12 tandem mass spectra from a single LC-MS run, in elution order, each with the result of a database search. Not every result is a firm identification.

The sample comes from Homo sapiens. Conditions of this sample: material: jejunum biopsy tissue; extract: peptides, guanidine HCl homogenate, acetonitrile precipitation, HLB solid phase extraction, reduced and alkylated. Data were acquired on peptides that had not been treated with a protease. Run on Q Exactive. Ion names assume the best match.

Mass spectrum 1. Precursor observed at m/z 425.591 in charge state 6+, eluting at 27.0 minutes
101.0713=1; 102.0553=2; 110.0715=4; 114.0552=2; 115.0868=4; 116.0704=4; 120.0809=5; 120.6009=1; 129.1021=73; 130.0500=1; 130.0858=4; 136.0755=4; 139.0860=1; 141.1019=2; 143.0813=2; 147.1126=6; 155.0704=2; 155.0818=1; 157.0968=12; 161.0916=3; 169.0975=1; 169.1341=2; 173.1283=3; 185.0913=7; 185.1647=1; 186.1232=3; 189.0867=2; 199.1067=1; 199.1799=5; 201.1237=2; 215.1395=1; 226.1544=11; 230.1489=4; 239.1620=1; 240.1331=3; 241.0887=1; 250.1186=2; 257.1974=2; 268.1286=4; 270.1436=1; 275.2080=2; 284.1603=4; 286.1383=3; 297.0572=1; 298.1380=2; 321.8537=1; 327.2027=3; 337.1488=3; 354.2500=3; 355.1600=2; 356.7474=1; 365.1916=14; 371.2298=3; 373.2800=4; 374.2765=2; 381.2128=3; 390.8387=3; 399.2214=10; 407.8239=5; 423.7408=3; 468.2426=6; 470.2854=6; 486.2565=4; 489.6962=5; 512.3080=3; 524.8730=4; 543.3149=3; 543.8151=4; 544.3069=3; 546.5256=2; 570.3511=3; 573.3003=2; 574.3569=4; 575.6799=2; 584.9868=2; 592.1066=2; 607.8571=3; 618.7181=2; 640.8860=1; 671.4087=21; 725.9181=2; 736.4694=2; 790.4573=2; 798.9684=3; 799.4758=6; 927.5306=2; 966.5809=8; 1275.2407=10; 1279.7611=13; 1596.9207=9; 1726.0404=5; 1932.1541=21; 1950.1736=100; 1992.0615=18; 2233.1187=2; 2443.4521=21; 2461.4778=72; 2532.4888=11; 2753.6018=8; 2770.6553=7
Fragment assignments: 147.1126 y1 +K, 275.2080 y2 +K, 374.2765 y3 +V, 574.3569 y5 +AE, 671.4087 y6 +P, 543.8151 y10++, 607.8571 y11++ +K, 1596.9207 y15, 798.9684 y15++, 575.6799 y16+++ +K, 1950.1736 y18 +PK, 2461.4778 y23, 185.0913 b2 +SP, 486.2565 b5 +STL, 129.1021 y1-H2O, 130.0858 y1-NH3, 257.1974 y2-H2O, 327.2027 y6-H2O++, 790.4573 y15-NH3++, 1932.1541 y18-H2O, 966.5809 y18-H2O++, 2443.4521 y23-H2O, 355.1600 b4-H2O, 468.2426 b5-H2O, 157.0968 a2, 141.1019 int. PA-CO, 161.0916 int. ST-CO, 169.0975 int. PA, 186.1232 int. GK, 189.0867 int. ST, 199.1067 int. PT, 215.1395 int. TL, 226.1544 int. PK, 230.1489 int. KT, 268.1286 int. PST-H2O, 270.1436 int. PTA, 286.1383 int. PST, 298.1380 int. PAE, 354.2500 int. PKK, 399.2214 int. PSTL, 512.3080 int. PSTLL, 102.0553 immonium E
Call: SPSTLLPKKPTAIKTEGKPAEVKK (fairly confident)
Theoretical neutral mass: 2547.5000 Da
Backbone bonds with an ion: 13 of 23

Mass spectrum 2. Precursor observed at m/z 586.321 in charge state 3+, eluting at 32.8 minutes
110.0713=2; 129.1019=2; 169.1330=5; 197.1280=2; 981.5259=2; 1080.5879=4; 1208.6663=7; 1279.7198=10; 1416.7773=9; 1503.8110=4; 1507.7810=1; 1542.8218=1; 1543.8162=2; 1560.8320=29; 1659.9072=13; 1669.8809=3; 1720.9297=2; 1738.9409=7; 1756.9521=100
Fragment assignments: 981.5259 y9, 1080.5879 y10 +V, 1279.7198 y12 +AK, 1416.7773 y13 +H, 1503.8110 y14 +S, 1560.8320 y15 +G, 1659.9072 y16 +V, 197.1280 b2 +PV, 1542.8218 y15-H2O, 1543.8162 y15-NH3, 169.1330 a2, 1756.9521 prec, 110.0713 immonium H
Call: PVGSHAKVSSPQPRGPR (confident)
Theoretical neutral mass: 1755.9492 Da
Backbone bonds with an ion: 7 of 16

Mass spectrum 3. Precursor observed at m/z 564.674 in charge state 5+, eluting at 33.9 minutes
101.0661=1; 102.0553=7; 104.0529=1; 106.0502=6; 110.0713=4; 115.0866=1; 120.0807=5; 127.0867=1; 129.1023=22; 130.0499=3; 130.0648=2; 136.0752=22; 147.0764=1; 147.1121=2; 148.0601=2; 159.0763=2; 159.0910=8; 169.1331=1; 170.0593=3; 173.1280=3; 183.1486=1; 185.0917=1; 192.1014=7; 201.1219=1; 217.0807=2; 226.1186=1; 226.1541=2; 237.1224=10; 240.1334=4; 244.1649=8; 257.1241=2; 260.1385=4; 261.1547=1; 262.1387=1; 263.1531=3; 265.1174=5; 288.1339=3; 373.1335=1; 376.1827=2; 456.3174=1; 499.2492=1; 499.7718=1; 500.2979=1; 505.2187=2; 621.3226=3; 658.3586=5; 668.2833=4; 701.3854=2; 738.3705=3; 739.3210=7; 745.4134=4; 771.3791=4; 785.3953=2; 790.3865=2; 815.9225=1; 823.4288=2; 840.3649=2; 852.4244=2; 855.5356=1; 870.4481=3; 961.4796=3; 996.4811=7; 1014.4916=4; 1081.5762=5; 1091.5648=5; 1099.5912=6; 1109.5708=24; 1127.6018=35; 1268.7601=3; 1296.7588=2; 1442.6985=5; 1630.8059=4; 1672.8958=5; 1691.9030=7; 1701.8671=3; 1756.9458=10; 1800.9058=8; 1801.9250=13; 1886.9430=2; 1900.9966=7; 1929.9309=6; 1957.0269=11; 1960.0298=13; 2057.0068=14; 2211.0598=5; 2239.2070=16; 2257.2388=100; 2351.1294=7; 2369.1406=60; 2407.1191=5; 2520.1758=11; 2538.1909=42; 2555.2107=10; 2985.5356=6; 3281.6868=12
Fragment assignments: 147.1121 y1 +K, 262.1387 y2 +D, 376.1827 y3 +N, 505.2187 y4 +E, 668.2833 y5 +Y, 739.3210 y6 +A, 2211.0598 y18, 771.3791 y19+++ +T, 2369.1406 y20 +G, 790.3865 y20+++, 2555.2107 y21 +W, 852.4244 y21+++, 265.1174 b2 +YT, 129.1023 y1-H2O, 2351.1294 y20-H2O, 2538.1909 y21-NH3, 996.4811 b16-H2O++, 237.1224 a2, 240.1334 int. PAA, 102.0553 immonium E, 120.0807 immonium F, 136.0752 immonium Y, 159.0910 immonium W
Call: YTWGTEEFERSKRKNPAAYENDK (fairly confident)
Theoretical neutral mass: 2818.3311 Da
Backbone bonds with an ion: 10 of 22

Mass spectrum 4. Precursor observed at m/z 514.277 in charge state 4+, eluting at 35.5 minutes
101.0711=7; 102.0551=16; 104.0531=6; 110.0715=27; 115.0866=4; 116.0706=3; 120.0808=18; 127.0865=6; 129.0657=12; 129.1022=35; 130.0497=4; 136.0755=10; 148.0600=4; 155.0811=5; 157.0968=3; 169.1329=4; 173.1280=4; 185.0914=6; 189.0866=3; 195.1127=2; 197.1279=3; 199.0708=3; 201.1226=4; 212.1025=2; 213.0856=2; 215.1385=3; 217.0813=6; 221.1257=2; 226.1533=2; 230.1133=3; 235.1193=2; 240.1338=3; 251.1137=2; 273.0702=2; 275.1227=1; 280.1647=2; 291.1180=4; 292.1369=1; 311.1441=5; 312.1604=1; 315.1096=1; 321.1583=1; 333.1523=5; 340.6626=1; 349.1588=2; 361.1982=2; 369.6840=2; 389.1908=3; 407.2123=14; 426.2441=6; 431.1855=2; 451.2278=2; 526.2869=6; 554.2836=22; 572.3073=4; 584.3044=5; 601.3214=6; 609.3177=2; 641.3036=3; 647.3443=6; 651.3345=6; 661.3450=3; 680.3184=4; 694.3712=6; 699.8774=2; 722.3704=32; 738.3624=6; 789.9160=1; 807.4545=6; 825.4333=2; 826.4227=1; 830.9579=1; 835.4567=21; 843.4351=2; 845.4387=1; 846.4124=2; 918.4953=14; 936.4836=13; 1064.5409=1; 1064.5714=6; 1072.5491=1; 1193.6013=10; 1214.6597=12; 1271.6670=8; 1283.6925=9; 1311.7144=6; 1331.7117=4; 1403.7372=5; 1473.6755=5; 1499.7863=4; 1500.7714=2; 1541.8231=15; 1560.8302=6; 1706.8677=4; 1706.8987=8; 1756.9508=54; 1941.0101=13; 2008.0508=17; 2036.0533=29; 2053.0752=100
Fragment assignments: 148.0600 y1 +E, 1403.7372 y12, 1500.7714 y13 +P, 1941.0101 y16 +HRF, 251.1137 b2 +(+42.01)-AH, 407.2123 b3 +R, 554.2836 b4 +F, 651.3345 b5 +P, 722.3704 b6 +A, 835.4567 b7 +L, 1064.5714 b9 +TQ, 1193.6013 b10 +E, 661.3450 b11++ +Q, 1706.8987 b14 +KKE, 130.0497 y1-H2O, 217.0813 y2-H2O, 918.4953 b8-H2O, 1560.8302 b13-NH3, 845.4387 b14-NH3++, 526.2869 a4, 101.0711 immonium Q, 102.0551 immonium E, 110.0715 immonium H, 120.0808 immonium F
Call: (+42.01)-AHRFPALTQEQKKELSE (fairly confident)
Theoretical neutral mass: 2053.0593 Da
Backbone bonds with an ion: 12 of 16

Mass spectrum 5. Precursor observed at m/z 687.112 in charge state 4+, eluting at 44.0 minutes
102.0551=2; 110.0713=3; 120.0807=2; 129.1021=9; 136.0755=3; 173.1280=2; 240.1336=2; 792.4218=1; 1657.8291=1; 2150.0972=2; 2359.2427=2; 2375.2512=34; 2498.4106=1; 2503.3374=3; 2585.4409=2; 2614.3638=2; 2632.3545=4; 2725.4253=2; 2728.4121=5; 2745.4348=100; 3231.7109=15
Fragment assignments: 2150.0972 y17, 2375.2512 y19 +PK, 792.4218 y19+++, 2503.3374 y20 +K, 2614.3638 b21, 2745.4348 prec, 102.0551 immonium E, 110.0713 immonium H, 120.0807 immonium F, 136.0755 immonium Y
Call: (+42.01)-AEKPKLHYFNARGRMESTRWLL (tentative)

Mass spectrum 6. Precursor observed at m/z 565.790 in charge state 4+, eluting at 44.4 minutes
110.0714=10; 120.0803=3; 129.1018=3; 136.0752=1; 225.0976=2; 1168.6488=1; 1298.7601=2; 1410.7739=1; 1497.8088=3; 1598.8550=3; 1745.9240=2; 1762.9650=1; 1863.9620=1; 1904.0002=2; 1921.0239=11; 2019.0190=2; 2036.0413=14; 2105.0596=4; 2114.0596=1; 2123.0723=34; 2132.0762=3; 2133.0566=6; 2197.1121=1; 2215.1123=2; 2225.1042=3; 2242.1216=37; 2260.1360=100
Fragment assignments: 1298.7601 y11, 1762.9650 y15, 1921.0239 y17 +GT, 2036.0413 y18 +D, 2123.0723 y19 +S, 225.0976 b2 +HS, 2114.0596 b19, 1168.6488 y10-NH3, 1410.7739 y12-NH3, 1497.8088 y13-NH3, 1598.8550 y14-NH3, 1745.9240 y15-NH3, 1904.0002 y17-NH3, 2019.0190 y18-NH3, 2105.0596 y19-H2O, 2260.1360 prec, 110.0714 immonium H, 120.0803 immonium F
Call: HSDGTFTSELSRLREGARLQ (fairly confident)
Theoretical neutral mass: 2259.1356 Da
Backbone bonds with an ion: 6 of 19

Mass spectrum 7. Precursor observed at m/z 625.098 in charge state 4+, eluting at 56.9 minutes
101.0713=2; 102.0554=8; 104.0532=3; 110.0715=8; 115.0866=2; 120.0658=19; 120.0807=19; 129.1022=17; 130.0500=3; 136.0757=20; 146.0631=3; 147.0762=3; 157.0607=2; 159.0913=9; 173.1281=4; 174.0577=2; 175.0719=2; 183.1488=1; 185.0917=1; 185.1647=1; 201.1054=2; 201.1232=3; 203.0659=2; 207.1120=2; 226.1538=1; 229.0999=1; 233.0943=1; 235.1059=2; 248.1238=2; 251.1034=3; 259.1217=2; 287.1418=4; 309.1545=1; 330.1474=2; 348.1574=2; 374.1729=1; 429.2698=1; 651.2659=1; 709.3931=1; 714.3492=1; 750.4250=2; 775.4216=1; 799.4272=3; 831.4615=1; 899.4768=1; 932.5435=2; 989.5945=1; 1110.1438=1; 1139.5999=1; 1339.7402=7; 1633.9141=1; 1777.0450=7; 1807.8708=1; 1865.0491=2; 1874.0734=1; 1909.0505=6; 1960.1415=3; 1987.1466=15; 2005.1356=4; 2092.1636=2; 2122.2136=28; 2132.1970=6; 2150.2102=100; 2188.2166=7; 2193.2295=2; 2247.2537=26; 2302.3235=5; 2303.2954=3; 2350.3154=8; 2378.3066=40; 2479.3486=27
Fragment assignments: 120.0658 y1 +T, 251.1034 y2 +M, 348.1574 y3 +P, 174.0577 b1 +(+42.01)-M, 287.1418 b2 +L, 374.1729 b3 +S, 714.3492 b6 +PKD, 1339.7402 b11, 1987.1466 b17, 2150.2102 b18 +Y, 2247.2537 b19 +P, 2378.3066 b20 +M, 102.0554 y1-H2O, 233.0943 y2-H2O, 330.1474 y3-H2O, 2193.2295 y19-H2O, 2132.1970 b18-H2O, 146.0631 a1, 2122.2136 a18, 2350.3154 a20, 173.1281 int. LS-CO, 185.0917 int. SP, 201.1054 int. PM-CO, 201.1232 int. LS, 226.1538 int. PK, 229.0999 int. PM, 104.0532 immonium M, 110.0715 immonium H, 136.0757 immonium Y
Call: (+42.01)-MLSPKDILRKDLKLVHGYPMT (fairly confident)
Theoretical neutral mass: 2496.3597 Da
Backbone bonds with an ion: 9 of 20

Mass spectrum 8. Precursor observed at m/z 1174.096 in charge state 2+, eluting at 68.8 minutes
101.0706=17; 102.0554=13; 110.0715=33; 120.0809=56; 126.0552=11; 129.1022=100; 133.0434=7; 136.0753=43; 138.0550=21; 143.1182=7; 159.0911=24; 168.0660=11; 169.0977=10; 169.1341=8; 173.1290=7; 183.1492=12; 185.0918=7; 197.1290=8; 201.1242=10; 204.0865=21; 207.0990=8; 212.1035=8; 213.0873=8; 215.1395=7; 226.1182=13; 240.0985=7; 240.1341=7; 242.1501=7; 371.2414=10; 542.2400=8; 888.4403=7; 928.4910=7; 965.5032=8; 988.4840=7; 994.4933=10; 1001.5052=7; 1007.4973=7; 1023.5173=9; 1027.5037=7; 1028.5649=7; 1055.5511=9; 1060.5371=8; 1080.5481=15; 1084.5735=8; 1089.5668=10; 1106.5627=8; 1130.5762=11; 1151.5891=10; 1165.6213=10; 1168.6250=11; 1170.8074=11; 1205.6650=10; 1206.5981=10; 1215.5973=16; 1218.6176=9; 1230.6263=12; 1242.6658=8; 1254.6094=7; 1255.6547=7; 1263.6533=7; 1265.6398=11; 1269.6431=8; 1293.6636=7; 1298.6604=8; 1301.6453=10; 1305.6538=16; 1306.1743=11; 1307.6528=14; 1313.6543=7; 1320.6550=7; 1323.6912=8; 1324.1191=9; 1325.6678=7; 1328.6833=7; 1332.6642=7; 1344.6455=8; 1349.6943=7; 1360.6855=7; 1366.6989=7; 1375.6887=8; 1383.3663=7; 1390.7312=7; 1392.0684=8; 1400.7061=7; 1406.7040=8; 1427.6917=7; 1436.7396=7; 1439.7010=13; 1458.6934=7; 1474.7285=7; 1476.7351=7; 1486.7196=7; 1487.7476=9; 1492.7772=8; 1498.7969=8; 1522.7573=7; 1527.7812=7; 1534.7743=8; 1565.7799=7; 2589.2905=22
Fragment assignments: no ion series assigned
Call: unidentified

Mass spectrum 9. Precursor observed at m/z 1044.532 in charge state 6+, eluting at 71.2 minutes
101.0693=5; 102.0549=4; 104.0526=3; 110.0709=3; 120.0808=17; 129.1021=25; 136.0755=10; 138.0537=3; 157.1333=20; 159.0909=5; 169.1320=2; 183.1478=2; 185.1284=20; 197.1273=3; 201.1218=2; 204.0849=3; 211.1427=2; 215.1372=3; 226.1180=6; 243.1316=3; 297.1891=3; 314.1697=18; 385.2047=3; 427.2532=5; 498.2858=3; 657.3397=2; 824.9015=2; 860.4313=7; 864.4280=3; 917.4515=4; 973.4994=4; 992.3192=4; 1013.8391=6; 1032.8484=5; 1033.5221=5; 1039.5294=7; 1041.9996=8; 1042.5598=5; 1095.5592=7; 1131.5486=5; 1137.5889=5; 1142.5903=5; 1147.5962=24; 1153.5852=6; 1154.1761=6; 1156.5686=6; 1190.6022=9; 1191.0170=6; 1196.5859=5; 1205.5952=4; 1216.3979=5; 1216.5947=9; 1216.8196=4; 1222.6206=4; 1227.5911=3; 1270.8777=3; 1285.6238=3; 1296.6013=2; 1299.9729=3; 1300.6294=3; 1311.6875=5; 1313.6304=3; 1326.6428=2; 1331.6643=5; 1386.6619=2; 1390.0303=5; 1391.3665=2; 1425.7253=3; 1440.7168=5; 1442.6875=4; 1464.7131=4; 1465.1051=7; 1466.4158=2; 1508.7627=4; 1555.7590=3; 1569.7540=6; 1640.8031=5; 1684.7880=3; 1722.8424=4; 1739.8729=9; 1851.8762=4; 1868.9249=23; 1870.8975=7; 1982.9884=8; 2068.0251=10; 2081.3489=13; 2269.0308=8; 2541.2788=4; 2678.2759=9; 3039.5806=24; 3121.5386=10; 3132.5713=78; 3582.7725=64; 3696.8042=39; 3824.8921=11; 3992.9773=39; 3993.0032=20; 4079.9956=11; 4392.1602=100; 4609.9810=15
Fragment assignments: no ion series assigned
Call: not identified

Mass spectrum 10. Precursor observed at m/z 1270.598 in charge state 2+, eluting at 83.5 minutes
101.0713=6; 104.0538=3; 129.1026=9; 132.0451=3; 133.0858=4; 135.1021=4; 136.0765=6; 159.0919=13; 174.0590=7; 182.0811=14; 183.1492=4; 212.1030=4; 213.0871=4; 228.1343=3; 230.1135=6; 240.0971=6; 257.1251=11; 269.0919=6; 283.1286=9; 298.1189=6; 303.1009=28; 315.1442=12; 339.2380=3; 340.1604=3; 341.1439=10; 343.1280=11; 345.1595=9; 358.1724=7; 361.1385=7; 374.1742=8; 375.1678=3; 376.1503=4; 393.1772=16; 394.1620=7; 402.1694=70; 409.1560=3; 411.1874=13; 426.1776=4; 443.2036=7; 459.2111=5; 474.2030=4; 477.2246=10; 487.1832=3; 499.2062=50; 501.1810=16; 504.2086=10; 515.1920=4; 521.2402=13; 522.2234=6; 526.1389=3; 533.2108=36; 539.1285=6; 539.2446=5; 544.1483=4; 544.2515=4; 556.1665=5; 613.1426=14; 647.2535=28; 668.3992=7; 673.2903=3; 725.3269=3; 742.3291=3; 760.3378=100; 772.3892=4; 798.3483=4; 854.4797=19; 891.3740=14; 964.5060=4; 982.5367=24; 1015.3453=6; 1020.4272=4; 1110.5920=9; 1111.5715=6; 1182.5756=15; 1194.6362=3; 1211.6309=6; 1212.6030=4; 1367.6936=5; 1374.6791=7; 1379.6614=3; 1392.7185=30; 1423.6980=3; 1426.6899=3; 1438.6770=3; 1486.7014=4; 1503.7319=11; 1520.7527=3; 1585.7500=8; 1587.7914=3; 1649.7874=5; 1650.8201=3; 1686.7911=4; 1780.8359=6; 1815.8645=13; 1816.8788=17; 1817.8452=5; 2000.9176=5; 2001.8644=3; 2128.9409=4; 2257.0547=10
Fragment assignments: 182.0811 y1 +Y, 283.1286 y2 +T, 411.1874 y3 +Q, 539.2446 y4 +Q, 725.3269 y5 +W, 1182.5756 y9, 1392.7185 y11 +PI, 1520.7527 y12 +Q, 1780.8359 y14 +ME, 174.0590 b1 +(+42.01)-M, 303.1009 b2 +E, 402.1694 b3 +V, 533.2108 b4 +M, 647.2535 b5 +N, 760.3378 b6 +L, 891.3740 b7 +M, 1020.4272 b8 +E, 1486.7014 b12, 1815.8645 b15 +VTE, 393.1772 y3-H2O, 394.1620 y3-NH3, 521.2402 y4-H2O, 522.2234 y4-NH3, 1503.7319 y12-NH3, 515.1920 b4-H2O, 742.3291 b6-H2O, 374.1742 a3, 212.1030 int. QT-H2O, 228.1343 int. NL, 230.1135 int. QT, 257.1251 int. QQ, 315.1442 int. WQ, 339.2380 int. PIK, 340.1604 int. QQT-H2O, 345.1595 int. VMN, 358.1724 int. QQT, 443.2036 int. WQQ, 474.2030 int. EVMN, 544.2515 int. WQQT, 668.3992 int. PIKVTE, 101.0713 immonium Q, 104.0538 immonium M, 136.0765 immonium Y, 159.0919 immonium W, 1816.8788 b15 iso1
Call: (+42.01)-MEVMNLMEQPIKVTEWQQTY (confident)
Theoretical neutral mass: 2539.1797 Da
Backbone bonds with an ion: 16 of 19

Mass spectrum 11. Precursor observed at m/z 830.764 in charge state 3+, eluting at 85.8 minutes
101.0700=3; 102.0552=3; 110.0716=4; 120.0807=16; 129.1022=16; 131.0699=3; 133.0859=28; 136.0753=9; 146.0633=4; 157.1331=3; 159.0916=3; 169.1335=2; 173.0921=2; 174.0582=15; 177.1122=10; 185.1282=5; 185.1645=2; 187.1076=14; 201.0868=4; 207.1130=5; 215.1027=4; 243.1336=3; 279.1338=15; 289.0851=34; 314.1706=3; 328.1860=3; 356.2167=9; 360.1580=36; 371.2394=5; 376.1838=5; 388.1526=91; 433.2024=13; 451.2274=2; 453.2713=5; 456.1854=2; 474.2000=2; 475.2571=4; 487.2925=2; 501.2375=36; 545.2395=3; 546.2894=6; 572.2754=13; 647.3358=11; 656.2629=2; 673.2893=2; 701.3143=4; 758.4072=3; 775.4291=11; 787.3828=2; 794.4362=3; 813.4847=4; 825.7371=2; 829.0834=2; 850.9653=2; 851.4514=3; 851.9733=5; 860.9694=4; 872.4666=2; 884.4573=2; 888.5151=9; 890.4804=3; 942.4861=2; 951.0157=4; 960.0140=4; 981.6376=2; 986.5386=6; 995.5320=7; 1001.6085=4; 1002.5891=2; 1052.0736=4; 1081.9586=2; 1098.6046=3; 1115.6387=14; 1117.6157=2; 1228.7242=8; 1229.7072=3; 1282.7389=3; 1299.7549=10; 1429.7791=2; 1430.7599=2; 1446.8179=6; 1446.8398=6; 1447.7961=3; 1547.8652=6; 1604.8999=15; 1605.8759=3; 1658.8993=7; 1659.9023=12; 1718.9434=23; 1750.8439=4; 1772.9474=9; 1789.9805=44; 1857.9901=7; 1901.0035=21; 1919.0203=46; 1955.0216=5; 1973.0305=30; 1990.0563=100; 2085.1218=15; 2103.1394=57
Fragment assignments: 376.1838 y3 +KDN, 433.2024 y4 +G, 546.2894 y5 +L, 647.3358 y6 +T, 775.4291 y7 +K, 888.5151 y8 +L, 1115.6387 y10 +NL, 1228.7242 y11 +L, 1299.7549 y12 +A, 1446.8398 y13 +F, 1547.8652 y14 +T, 1604.8999 y15 +G, 1718.9434 y16 +N, 1789.9805 y17 +A, 1919.0203 y18 +E, 960.0140 y18++, 1990.0563 y19 +A, 995.5320 y19++, 2103.1394 y20 +L, 1052.0736 y20++, 174.0582 b1 +(+42.01)-M, 289.0851 b2 +D, 388.1526 b3 +V, 501.2375 b4 +L, 572.2754 b5 +A, 701.3143 b6 +E, 758.4072 y7-NH3, 1098.6046 y10-NH3, 1282.7389 y12-NH3, 794.4362 y15-NH3++, 850.9653 y16-H2O++, 1772.9474 y17-NH3, 1901.0035 y18-H2O, 951.0157 y18-H2O++, 1973.0305 y19-NH3, 2085.1218 y20-H2O, 146.0633 a1, 360.1580 a3, 157.1331 int. LA-CO, 173.0921 int. AE-CO, 185.1282 int. LA, 187.1076 int. DV-CO, 201.0868 int. AE, 215.1027 int. DV, 314.1706 int. LAE, 328.1860 int. DVL, 102.0552 immonium E, 120.0807 immonium F
Call: (+42.01)-MDVLAEANGTFALNLLKTLGKDN (fairly confident)
Theoretical neutral mass: 2489.2836 Da
Backbone bonds with an ion: 19 of 22

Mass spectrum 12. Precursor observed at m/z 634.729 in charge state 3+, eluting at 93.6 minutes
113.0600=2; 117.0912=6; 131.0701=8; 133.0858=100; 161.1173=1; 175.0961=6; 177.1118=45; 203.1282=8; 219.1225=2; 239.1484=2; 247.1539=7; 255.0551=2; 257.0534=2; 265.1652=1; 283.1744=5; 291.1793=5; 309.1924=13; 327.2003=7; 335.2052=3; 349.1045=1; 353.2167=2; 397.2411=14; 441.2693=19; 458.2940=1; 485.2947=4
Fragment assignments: no ion series assigned
Call: no reliable match